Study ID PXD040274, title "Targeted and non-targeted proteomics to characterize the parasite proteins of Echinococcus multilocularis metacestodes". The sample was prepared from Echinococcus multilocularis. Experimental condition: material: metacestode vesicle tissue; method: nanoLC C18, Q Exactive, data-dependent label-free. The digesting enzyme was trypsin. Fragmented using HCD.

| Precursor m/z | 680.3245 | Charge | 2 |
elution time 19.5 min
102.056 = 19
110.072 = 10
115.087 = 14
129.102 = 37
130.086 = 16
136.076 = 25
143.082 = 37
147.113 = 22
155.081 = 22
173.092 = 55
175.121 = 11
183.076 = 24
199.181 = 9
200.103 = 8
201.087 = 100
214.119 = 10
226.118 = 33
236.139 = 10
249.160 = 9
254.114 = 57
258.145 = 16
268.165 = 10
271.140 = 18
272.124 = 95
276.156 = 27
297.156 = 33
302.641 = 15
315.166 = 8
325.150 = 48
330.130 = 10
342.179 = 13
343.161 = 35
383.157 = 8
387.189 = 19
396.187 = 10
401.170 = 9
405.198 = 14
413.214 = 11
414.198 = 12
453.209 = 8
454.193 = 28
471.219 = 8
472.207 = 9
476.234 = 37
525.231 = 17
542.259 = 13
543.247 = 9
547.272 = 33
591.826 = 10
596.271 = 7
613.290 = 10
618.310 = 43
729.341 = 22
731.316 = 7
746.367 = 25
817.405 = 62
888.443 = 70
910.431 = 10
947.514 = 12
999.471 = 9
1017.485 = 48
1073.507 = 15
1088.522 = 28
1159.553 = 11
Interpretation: EAAAEAAQAAAEEK
Confidence in the match: 0.99
Lower-ranked matches: none in contention
Theoretical neutral mass: 1358.6314 Da; Precursor error: +2.2 ppm; Explained intensity: 78%; Bond coverage: 12 of 13; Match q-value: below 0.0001; Organism: Echinococcus multilocularis; Precursor neutral mass: 1358.634 Da
Peaks accounted for:
147.113 → y(1)
276.156 → y(2)
405.198 → y(3)
476.234 → y(4)
547.272 → y(5)
618.310 → y(6)
746.367 → y(7)
817.405 → y(8)
888.443 → y(9)
1017.485 → y(10)
1088.522 → y(11)
1159.553 → y(12)
201.087 → b(2)
272.124 → b(3)
343.161 → b(4)
472.207 → b(5)
129.102 → y(1)-H2O
130.086 → y(1)-NH3
258.145 → y(2)-H2O
387.189 → y(3)-H2O
729.341 → y(7)-NH3
999.471 → y(10)-H2O
183.076 → b(2)-H2O
254.114 → b(3)-H2O
325.150 → b(4)-H2O
454.193 → b(5)-H2O
525.231 → b(6)-H2O
596.271 → b(7)-H2O
102.056 → a(1)
173.092 → a(2)
315.166 → a(4)
115.087 → int AA-CO
143.082 → int AA
200.103 → int AQ
214.119 → int AAA
271.140 → int AAQ
330.130 → int AEE
342.179 → int AAQA
401.170 → int AAEE